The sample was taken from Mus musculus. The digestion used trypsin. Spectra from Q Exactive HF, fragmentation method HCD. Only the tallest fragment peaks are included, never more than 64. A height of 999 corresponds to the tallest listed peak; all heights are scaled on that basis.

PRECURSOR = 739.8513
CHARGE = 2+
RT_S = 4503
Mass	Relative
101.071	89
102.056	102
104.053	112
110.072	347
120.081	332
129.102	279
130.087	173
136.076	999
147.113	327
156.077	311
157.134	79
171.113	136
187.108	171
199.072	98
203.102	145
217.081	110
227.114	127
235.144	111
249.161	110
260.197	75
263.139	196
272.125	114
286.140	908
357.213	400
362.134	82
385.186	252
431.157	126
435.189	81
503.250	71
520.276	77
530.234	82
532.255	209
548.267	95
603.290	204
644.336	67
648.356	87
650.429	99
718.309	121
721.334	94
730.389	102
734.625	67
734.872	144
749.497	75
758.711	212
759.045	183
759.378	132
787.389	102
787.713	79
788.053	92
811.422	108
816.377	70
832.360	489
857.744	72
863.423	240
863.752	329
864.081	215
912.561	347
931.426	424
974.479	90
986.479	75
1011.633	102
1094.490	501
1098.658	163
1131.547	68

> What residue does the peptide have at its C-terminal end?
Histidine (H)

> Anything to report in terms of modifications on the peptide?
No, none.

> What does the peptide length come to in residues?
14 amino acid residues.

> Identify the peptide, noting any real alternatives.
1) LGDVYVNDAFGTAH, 99%

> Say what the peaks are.
110.072 [imm H], 120.081 [imm F], 136.076 [imm Y], 156.077 [y1+], 171.113 [b2+], 227.114 [y2+], 235.144 [VY-CO internal], 263.139 [VY internal], 272.125 [GDV internal], 286.140 [b3+], 385.186 [y4+], 435.189 [GDVY internal], 520.276 [a5+], 532.255 [y5+], 548.267 [b5+], 603.290 [y6+], 718.309 [y7+], 832.360 [y8+], 931.426 [y9+], 1094.490 [y10+]

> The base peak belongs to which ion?
The ion imm Y gives the peak at m/z 136.076; it corresponds to the immonium ion of tyrosine.

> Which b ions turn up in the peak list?
b2, b3 and b5.